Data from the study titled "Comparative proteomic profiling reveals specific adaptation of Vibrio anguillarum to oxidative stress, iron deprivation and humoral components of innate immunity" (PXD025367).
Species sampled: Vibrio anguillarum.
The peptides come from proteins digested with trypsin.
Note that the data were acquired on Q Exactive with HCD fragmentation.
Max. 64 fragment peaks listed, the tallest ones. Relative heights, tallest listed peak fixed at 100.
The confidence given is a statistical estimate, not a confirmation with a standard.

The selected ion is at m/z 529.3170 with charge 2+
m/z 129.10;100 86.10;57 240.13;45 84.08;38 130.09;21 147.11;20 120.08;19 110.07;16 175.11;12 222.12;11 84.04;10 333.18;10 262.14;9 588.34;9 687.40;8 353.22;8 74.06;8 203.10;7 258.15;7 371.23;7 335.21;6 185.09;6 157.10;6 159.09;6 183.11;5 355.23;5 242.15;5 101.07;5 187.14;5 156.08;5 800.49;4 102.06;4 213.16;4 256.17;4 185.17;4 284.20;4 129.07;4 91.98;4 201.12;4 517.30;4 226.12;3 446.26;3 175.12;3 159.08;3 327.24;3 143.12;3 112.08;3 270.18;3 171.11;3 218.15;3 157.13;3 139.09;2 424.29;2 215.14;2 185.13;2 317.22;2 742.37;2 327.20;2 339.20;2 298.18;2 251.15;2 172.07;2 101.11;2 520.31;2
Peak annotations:
- 84.04: imm(E-H2O)
- 84.08: imm(K-NH3)
- 86.10: imm(L/I)
- 101.11: imm(K)
- 102.06: a1+
- 129.10: y1-H2O+
- 130.09: y1-NH3+
- 147.11: y1+
- 240.13: b2-H2O+
- 242.15: internal VAA
- 256.17: internal AAI
- 258.15: b2+
- 262.14: y2+
- 284.20: internal IVA
- 298.18: b6-NH3++
- 327.20: internal AAIA
- 333.18: y3+
- 353.22: b3-H2O+
- 355.23: internal IVAA
- 371.23: b3+
- 446.26: y4+
- 517.30: y5+
- 520.31: prec-H2O++
- 588.34: y6+
- 687.40: y7+
- 800.49: y8+
Candidates:
* EKIVAAIADK (confidence 99%)
Modified residues: none
Molecular formula: C47H84N12O15
Calculated monoisotopic mass: 1056.6179 Da
Precursor error: +1.5 ppm
Bonds covered: 8 of 9
Protein's organism: Vibrio anguillarum
Order not shown by the fragments: E1-K2